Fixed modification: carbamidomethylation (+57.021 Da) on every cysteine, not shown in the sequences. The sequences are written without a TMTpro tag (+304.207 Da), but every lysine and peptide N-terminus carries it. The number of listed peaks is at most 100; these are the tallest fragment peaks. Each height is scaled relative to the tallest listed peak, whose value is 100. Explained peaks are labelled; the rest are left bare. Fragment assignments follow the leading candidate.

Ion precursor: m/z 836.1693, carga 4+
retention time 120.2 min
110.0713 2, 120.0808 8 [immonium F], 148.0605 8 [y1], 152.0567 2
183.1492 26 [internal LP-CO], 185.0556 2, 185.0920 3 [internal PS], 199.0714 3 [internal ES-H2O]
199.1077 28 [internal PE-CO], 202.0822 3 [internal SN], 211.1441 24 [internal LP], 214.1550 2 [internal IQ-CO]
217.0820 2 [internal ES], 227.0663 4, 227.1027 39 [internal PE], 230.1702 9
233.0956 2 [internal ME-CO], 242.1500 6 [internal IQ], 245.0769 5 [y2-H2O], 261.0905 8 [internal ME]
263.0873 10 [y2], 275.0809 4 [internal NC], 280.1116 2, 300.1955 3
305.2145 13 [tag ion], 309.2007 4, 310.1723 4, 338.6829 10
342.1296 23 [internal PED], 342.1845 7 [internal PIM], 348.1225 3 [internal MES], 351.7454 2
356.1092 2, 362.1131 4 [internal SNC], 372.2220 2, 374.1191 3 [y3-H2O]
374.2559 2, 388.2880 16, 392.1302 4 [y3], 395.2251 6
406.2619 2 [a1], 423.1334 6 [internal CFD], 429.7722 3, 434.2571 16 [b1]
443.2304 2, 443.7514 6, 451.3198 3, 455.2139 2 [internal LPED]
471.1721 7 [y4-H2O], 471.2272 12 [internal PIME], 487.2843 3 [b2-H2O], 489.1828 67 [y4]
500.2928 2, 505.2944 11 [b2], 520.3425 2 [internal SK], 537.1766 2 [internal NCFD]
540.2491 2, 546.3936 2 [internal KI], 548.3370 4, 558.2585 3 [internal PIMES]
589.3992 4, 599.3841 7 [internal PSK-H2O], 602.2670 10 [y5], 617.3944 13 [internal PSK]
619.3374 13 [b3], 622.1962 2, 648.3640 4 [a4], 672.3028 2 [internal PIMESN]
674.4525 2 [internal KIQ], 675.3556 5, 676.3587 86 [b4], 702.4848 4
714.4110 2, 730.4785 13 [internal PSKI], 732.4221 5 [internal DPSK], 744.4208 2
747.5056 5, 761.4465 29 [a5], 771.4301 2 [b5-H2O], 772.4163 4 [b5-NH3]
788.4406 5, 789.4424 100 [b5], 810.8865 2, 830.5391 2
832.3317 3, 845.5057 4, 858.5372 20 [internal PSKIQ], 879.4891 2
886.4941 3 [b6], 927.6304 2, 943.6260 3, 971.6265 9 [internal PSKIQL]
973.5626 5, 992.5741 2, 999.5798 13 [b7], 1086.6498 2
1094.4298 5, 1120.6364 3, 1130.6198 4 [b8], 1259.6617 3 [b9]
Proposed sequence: EANGLPIMESNCFDPSKIQLPEDE 99%
Modified residues: only the fixed ones
Chemical formula: C132[13C]14H231N31[15N]4O49S2
Mass error: +0.9 ppm
Explained intensity: 82%
Backbone bonds with an ion: 14 of 23
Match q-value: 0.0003
Observed mass: 3340.648 Da

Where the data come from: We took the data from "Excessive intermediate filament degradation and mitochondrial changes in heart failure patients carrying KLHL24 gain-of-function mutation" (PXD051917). The sample analysed here came from Homo sapiens. Proteolysis was carried out with trypsin. The mass spectrometer used was Orbitrap Exploris 480, with HCD as the fragmentation method.